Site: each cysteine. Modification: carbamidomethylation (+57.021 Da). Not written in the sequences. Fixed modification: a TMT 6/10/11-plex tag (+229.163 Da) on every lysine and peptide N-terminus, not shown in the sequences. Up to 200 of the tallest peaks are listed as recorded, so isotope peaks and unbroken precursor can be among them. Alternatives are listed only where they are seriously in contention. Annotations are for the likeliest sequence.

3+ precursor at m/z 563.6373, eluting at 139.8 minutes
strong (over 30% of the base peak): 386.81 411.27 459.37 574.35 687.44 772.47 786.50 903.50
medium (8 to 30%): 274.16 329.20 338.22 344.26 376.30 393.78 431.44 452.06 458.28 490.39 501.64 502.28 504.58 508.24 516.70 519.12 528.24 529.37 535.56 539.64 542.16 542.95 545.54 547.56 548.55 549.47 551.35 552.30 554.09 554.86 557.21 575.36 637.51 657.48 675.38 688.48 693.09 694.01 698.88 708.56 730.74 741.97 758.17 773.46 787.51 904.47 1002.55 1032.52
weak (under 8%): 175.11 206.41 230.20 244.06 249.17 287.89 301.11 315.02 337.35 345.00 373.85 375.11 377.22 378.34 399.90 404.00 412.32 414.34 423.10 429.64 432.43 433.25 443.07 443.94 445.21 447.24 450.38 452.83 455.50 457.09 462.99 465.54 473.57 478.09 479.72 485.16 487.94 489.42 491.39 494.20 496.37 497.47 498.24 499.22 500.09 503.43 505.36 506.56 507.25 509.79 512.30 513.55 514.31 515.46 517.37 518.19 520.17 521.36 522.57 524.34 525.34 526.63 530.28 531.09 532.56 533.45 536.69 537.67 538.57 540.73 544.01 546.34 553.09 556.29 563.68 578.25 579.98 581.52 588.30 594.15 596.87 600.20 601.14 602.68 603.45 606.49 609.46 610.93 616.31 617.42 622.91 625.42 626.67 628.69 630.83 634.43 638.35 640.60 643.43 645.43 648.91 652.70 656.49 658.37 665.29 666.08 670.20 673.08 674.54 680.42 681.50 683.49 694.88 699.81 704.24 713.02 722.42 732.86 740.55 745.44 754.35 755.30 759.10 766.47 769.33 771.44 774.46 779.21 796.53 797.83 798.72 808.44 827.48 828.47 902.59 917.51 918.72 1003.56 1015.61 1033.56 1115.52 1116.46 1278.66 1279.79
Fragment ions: 175.11 [y1], 274.16 [y2], 344.26 [y5^2], 386.81 [b5^2], 393.78 [y6^2], 411.27 [y3], 412.32 [y3+i], 458.28 [b2], 459.37 [y7^2], 516.70 [y8^2], 529.37 [b3], 530.28 [b3+i], 574.35 [y4], 575.36 [y4+i], 657.48 [b4], 658.37 [b4+i], 687.44 [y5], 688.48 [y5+i], 708.56 [b10^2], 758.17 [b11^2], 772.47 [b5], 773.46 [b5+i], 786.50 [y6], 787.51 [y6+i], 903.50 [b6], 904.47 [b6+i], 917.51 [y7], 1002.55 [b7], 1003.56 [b7+i], 1032.52 [y8], 1033.56 [y8+i], 1278.66 [b9], 1279.79 [b9+i]
Rank 1: DIAQDMVLYHVR (confident)
Elemental formula: C72[13C]4H122N19[15N]O21S
Mass error: -1.1 ppm
Explained intensity: 45%
Bonds covered: 10 of 11

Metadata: Sample source (organism): Mus musculus. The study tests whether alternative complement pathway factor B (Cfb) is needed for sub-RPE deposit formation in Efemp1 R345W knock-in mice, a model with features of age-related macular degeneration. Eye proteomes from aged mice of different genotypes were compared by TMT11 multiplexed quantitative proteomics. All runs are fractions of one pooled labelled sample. Cleaved with trypsin. MS2 spectra: CID, acquired on Orbitrap Fusion Lumos. Fragment tolerance: 0.5 m/z.